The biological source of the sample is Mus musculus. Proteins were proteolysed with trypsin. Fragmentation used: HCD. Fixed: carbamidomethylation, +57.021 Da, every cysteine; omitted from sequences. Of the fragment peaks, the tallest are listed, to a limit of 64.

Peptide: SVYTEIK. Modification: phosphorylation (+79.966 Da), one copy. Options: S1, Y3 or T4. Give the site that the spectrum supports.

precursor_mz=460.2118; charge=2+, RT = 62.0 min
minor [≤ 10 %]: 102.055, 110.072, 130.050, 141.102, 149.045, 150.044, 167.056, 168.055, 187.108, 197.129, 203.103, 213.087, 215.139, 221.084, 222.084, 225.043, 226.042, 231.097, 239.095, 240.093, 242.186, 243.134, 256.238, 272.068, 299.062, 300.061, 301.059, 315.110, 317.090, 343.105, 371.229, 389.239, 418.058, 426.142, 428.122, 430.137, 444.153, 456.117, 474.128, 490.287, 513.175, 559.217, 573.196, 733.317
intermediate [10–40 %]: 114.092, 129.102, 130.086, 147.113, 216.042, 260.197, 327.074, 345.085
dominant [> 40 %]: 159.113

The location is Y3: SVY(+79.97)TEIK. The modification must be on Y3, not on T4, to fit b3 at 430.137 and y4 at 490.287. With the modification on Y3 there is a fit to b2 at 187.108 and y5 at 733.317; with it on S1 there is not.

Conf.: 99%
Peak assignments: 102.055 immonium E; 129.102 y1-H2O; 130.086 y1-NH3; 147.113 y1; 159.113 a2; 187.108 b2; 203.103 internal TE-CO; 213.087 internal TE-H2O; 215.139 internal EI-CO; 216.042 immonium Y(ph); 231.097 internal TE; 242.186 y2-H2O; 243.134 internal EI; 260.197 y2; 315.110 internal VY(+79.97)-CO; 317.090 internal Y(+79.97)T-CO; 327.074 internal Y(+79.97)T-H2O; 343.105 internal VY(+79.97); 345.085 internal Y(+79.97)T; 371.229 y3-H2O; 389.239 y3; 426.142 internal VY(+79.97)T-H2O; 430.137 b3; 444.153 internal VY(+79.97)T; 456.117 internal Y(+79.97)TE-H2O; 474.128 internal Y(+79.97)TE; 490.287 y4; 513.175 b4-H2O; 573.196 internal VY(+79.97)TE; 733.317 y5